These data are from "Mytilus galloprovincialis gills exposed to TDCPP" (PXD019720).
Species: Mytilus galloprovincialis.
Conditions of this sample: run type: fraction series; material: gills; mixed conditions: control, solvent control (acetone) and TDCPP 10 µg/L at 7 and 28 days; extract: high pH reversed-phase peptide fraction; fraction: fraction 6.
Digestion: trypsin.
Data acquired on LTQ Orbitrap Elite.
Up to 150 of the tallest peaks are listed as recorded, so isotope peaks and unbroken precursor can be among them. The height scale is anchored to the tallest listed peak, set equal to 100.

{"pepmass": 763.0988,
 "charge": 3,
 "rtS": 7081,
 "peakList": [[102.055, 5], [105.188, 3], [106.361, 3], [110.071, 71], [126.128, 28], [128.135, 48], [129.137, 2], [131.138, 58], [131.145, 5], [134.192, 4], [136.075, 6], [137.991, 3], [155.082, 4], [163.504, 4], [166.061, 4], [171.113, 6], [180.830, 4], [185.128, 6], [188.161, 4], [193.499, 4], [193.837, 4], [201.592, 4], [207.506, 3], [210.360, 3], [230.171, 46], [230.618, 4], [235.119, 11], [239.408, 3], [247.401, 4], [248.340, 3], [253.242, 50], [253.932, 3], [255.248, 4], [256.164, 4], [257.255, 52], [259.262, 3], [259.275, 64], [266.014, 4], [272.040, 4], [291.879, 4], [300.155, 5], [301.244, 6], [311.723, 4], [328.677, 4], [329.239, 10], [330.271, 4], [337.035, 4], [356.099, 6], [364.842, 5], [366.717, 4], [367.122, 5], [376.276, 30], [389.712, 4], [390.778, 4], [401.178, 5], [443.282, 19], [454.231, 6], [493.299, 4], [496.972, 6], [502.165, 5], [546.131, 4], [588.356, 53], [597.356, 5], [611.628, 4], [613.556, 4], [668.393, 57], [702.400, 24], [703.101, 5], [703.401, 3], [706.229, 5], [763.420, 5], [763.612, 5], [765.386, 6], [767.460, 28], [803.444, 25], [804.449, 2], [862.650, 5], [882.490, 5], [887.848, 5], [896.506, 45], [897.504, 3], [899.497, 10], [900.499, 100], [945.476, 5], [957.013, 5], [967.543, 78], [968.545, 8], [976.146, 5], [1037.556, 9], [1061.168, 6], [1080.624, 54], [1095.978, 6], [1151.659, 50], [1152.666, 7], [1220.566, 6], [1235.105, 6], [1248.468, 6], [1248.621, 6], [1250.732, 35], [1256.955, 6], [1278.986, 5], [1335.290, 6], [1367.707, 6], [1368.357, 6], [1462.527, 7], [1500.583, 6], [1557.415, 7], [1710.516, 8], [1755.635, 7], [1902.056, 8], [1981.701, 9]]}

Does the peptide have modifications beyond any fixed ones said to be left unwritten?
Modified: yes (a TMT 6/10/11-plex tag on the N-terminus and a TMT 6/10/11-plex tag on K18).

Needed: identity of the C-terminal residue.
Residue: lysine (K).

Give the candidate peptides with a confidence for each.
(tmt)-VNPGAVEAIAVHPTNPDK(tmt), 99%

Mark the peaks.
376.276 y1, 588.356 y3, 702.400 y4, 803.444 y5, 900.499 y6, 1037.556 y7, 329.239 b1, 443.282 b2, 597.356 b4, 668.393 b5, 767.460 b6, 896.506 b7, 967.543 b8, 1080.624 b9, 1151.659 b10, 1250.732 b11, 882.490 y6-H2O, 301.244 a1, 155.082 internal PG, 171.113 internal AV, 185.128 internal AI, 235.119 internal HP, 256.164 internal AIA, 300.155 internal AVE, 454.231 internal PGAVE, 102.055 immonium E, 110.071 immonium H, 230.171 cleaved tag, 126.128 reporter, 128.135 reporter, 129.137 reporter, 131.138 reporter, 131.145 reporter, 703.401 y4 M+1, 804.449 y5 M+1, 897.504 b7 M+1, 968.545 b8 M+1, 1152.666 b10 M+1

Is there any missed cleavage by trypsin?
No missed sites.